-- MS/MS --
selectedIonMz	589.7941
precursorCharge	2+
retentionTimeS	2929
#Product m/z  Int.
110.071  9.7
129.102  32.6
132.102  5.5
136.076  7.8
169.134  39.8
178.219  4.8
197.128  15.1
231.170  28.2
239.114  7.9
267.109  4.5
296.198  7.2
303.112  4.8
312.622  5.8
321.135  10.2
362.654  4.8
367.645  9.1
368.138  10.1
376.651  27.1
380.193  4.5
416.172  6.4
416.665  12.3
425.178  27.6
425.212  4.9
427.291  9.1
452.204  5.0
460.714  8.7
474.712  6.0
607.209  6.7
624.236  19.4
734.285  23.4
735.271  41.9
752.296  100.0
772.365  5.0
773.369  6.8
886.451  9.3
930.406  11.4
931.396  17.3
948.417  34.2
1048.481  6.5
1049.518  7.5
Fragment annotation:
  132.10 y(1)
  231.17 y(2)
  427.29 y(4)
  624.24 b(5)
  312.62 b(5)++
  752.30 b(6)
  376.65 b(6)++
  425.18 b(7)++
  948.42 b(8)
  474.71 b(8)++
  607.21 b(5)-NH3
  734.29 b(6)-H2O
  735.27 b(6)-NH3
  367.65 b(6)-H2O++
  368.14 b(6)-NH3++
  416.17 b(7)-H2O++
  416.67 b(7)-NH3++
  930.41 b(8)-H2O
  931.40 b(8)-NH3
  169.13 int PV-CO
  197.13 int PV
  296.20 int PVV
  110.07 imm. H
ID: QHDDQQPVVL, probability 99%
Mods: none | Explained intensity: 78% | Cleavages seen: 5 of 9 | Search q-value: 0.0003 | Species: Homo sapiens | Precursor neutral mass: 1177.574 Da | Residues the ladder does not order: Q1-Q5

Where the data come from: Species: Homo sapiens. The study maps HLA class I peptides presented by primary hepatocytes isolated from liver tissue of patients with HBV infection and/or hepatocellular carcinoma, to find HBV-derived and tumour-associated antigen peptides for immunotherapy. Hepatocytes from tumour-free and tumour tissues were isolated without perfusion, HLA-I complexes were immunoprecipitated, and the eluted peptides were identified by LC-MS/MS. Sample details: extract: HLA-I bound peptides (immunoprecipitation). Enzyme field: none; sample not digested. MS/MS on Orbitrap Fusion Lumos, fragmentation by HCD.